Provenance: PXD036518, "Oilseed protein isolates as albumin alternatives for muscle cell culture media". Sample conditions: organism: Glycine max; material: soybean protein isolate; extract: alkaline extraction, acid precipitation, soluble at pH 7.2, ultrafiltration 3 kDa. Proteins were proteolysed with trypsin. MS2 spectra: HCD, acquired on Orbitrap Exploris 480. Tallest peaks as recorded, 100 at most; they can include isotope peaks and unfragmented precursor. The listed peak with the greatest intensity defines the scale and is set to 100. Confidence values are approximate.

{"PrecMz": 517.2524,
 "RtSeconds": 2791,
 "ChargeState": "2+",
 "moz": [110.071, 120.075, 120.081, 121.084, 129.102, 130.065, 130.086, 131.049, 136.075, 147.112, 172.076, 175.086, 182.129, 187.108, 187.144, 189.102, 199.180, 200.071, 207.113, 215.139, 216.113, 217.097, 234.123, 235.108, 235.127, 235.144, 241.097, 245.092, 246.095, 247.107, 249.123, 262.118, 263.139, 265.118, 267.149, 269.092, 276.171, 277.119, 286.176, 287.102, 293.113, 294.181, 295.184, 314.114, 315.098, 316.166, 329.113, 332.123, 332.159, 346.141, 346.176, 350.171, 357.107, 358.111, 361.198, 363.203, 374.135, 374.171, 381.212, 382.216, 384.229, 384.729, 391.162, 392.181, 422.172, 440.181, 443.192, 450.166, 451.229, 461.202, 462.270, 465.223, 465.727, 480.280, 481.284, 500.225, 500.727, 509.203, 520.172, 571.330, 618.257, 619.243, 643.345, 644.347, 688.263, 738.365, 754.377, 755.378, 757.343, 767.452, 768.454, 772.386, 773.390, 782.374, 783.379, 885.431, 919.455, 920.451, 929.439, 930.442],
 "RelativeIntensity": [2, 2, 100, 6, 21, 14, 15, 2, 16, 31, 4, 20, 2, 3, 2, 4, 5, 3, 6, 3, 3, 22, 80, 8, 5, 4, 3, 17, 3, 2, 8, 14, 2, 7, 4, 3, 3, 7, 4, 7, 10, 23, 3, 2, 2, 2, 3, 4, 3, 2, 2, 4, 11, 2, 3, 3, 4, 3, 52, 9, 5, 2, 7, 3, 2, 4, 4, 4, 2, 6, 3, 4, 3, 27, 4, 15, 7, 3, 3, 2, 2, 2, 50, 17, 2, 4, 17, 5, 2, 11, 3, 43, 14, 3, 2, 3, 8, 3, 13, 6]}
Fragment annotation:
147.112	y1
294.181	y2
381.212	y3
480.280	y4
643.345	y5
772.386	y6
919.455	y7
262.118	b2
391.162	b3
129.102	y1-H2O
130.086	y1-NH3
276.171	y2-H2O
363.203	y3-H2O
462.270	y4-H2O
754.377	y6-H2O
451.229	y7-H2O^2
245.092	b2-NH3
374.135	b3-NH3
234.123	a2
187.108	int(VS)
207.113	int(SF-CO)
217.097	int(SF-H2O)
235.108	int(SF)
235.144	int(YV-CO)
249.123	int(FE-CO)
263.139	int(YV)
265.118	int(EY-CO)
277.119	int(FE)
293.113	int(EY)
332.159	int(YVS-H2O)
350.171	int(YVS)
374.171	int(EYV-H2O)
392.181	int(EYV)
422.172	int(FEY-H2O)
440.181	int(FEY)
120.081	immonium F
136.075	immonium Y
121.084	immonium F iso1
235.127	a2 iso1
246.095	b2-NH3 iso1
295.184	y2 iso1
382.216	y3 iso1
481.284	y4 iso1
644.347	y5 iso1
755.378	y6-H2O iso1
773.390	y6 iso1
920.451	y7 iso1
Best candidate: NFEYVSFK [very strong]
Modified residues: none
Theoretical neutral mass: 1032.4916 Da
Bond coverage: 7 of 7
Specificity: one end was not made by the enzyme